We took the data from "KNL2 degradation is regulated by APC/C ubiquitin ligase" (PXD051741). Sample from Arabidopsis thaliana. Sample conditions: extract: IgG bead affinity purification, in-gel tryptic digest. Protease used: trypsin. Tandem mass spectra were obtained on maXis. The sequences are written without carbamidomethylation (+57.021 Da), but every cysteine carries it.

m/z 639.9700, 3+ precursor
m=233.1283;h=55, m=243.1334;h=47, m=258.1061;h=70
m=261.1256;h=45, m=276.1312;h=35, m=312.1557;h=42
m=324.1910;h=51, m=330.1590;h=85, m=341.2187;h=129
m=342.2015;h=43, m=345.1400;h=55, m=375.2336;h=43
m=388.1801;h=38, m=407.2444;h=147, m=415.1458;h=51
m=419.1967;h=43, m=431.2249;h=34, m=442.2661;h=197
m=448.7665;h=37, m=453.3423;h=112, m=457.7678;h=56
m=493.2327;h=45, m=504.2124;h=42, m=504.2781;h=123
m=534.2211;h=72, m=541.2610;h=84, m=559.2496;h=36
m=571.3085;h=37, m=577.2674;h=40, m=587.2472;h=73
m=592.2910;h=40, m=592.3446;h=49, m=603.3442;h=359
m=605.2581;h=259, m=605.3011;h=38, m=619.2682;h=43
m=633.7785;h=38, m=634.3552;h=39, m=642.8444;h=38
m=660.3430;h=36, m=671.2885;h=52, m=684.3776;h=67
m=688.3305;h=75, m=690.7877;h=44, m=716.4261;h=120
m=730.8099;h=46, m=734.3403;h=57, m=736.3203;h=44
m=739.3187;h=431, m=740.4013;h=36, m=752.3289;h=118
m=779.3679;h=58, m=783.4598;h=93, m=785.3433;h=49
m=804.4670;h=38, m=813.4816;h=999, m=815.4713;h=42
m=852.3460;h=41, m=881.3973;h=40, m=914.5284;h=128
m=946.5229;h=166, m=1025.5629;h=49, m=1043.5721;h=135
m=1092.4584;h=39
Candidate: EIVVPDSDFHNFDLDR
Est. probability: 0.90
Calculated monoisotopic mass: 1916.8905 Da; Error: -1.2 ppm; Bonds covered: 5 of 15; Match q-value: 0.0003; Neutral mass: 1916.888 Da; Order taken from the database: E1-I2, D6-H10, N11-R16
Annotated peaks:
  779.3679 y6
  690.7877 y11^2
  739.3187 y12^2
  243.1334 b2
  342.2015 b3
  730.8099 y12-NH3^2
  324.1910 b3-H2O